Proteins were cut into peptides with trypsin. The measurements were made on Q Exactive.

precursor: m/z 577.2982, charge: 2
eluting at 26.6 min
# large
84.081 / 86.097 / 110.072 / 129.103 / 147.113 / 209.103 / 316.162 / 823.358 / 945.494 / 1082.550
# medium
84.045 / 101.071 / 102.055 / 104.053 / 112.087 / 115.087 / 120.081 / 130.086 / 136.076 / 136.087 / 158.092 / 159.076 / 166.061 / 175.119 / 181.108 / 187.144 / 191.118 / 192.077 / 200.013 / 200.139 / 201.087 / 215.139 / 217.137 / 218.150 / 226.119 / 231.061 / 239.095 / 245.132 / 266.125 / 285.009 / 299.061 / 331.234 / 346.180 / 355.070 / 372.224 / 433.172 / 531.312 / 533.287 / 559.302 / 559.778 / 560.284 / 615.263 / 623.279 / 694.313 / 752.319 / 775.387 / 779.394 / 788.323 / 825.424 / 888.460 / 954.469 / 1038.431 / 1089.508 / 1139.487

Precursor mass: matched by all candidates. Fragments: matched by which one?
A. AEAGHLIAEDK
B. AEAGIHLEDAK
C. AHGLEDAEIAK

The answer is AHGLEDAEIAK, option C. Series b and y, matched ions: 3 for A, 4 for B and 13 for C.

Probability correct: 99%
Fragment matches: y1 at 147.113; y2 at 218.150; y3 at 331.234; y5 at 531.312; y7 at 775.387; y8 at 888.460; y9 at 945.494; y10 at 1082.550; b2 at 209.103; b3 at 266.125; b6 at 623.279; b7 at 694.313; b8 at 823.358; y1-18 at 129.103; y1-17 at 130.086; y2-18 at 200.139; a2 at 181.108; internal-AE at 201.087; immonium E-18 at 84.045; immonium K-17 at 84.081; immonium L/I at 86.097; immonium E at 102.055; immonium H at 110.072